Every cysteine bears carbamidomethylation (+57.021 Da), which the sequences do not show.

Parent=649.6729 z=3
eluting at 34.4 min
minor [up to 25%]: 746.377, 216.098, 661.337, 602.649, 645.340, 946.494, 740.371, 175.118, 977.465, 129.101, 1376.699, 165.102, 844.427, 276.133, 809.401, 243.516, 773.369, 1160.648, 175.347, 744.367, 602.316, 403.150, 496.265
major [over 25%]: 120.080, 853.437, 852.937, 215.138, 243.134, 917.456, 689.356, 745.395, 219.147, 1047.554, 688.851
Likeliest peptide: IESQISELTEKNEASLR - 99%
Modifications: none
Calculated mass: 1945.9956 Da
Precursor error: +0.6 ppm
Matched intensity: 60%
Cleavages seen: 10 of 16
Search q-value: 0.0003
Protein: Non-muscle myosin heavy chain II (nmy-2, Q22869)
Species: Caenorhabditis elegans
Precursor neutral mass: 1945.997 Da
Order not fixed by the main ion series: S3-Q4, E10-K11, N12-L16
Fragment matches:
  853.44 y15^2 isotope
  852.94 y15^2
  215.14 a2
  243.13 b2
  917.46 y16^2
  689.36 y6
  745.40 y13^2
  1047.55 y9
  688.85 y12^2
  216.10 int(SQ)
  645.34 y11^2
  946.49 y8
  175.12 y1
  1376.70 y12
  844.43 y15-NH3^2
  1160.65 y10

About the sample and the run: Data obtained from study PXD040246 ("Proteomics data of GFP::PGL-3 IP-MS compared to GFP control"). The sample derives from Caenorhabditis elegans. Conditions of this sample: material: embryos; treatment: heat stress (26 °C); extract: GFP-Trap immunoprecipitation. Proteolysis was carried out with trypsin. Fragmentation by HCD; spectra measured on Orbitrap Exploris 480.